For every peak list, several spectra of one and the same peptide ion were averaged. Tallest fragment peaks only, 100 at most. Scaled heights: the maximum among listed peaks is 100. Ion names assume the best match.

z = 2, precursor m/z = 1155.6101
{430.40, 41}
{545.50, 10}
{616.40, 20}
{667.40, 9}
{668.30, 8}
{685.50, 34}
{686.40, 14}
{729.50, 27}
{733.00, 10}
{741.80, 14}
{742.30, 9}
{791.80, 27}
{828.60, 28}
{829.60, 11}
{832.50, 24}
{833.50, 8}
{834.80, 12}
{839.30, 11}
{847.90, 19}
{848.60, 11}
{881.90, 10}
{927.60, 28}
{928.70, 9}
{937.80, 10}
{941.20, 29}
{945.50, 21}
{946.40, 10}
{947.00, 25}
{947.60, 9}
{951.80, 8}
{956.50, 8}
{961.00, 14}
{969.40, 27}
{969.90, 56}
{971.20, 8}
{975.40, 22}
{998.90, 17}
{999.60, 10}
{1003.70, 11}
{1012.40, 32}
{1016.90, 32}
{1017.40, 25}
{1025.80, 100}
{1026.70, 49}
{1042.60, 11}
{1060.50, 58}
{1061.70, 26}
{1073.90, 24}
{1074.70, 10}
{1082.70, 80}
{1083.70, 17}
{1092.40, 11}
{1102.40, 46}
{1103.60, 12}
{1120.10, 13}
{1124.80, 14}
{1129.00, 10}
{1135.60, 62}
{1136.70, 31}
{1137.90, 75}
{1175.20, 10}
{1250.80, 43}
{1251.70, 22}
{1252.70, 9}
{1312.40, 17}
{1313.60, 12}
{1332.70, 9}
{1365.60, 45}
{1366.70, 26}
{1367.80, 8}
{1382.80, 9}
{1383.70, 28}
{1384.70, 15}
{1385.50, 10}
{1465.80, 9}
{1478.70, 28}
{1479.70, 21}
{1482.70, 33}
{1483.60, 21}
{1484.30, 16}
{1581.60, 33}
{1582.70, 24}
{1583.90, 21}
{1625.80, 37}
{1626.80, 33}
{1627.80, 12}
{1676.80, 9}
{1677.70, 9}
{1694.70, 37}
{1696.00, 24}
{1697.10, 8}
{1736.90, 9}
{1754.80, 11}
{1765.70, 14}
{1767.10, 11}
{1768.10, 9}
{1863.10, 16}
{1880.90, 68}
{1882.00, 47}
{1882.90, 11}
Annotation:
- y4, 430.40
- y5 +D, 545.50
- y6 +A, 616.40
- y7 +I, 729.50
- y8 +V, 828.60
- y9 +V, 927.60
- y11 +HA, 1135.60
- y12 +D, 1250.80
- y13 +D, 1365.60
- y14 +L, 1478.70
- y15 +F, 1625.80
- y16 +E, 1754.80
- y19^2 +TGH, 1025.80
- b6, 685.50
- b7 +F, 832.50
- b8 +L, 945.50
- b9 +D, 1060.50
- b11 +DH, 1312.40
- b12 +A, 1383.70
- b13 +V, 1482.70
- b14 +V, 1581.60
- b15 +I, 1694.70
- b16 +A, 1765.70
- b17 +D, 1880.90
- b20^2 +GLI, 1082.70
- y16-H2O, 1736.90
- b6-H2O, 667.40
- b9-H2O, 1042.60
- b15-H2O, 1676.80
- b6 isotope, 686.40
- y8 isotope, 829.60
- b7 isotope, 833.50
- y9 isotope, 928.70
- b8 isotope, 946.40
- b9 isotope, 1061.70
- y11 isotope, 1136.70
- y12 isotope, 1251.70
- b11 isotope, 1313.60
- y13 isotope, 1366.70
- b12 isotope, 1384.70
- y14 isotope, 1479.70
- b13 isotope, 1483.60
- b14 isotope, 1582.70
- y15 isotope, 1626.80
- b15-H2O isotope, 1677.70
- b17 isotope, 1882.00
Top candidate: IFTGHEFLDDHAVVIADGLIK - 99%
Chemical formula: C107H164N26O31
Calculated monoisotopic mass: 2309.2056 Da
Cleavages seen: 15 of 20
Source protein: N-acetylglucosamine-6-phosphate deacetylase (nagA, P0AF18)
Location: 9-29
Organism: Escherichia coli

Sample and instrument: The sample derives from Escherichia coli. MS/MS fragmentation: CID. The fragment scans are low resolution (about ±0.5 m/z).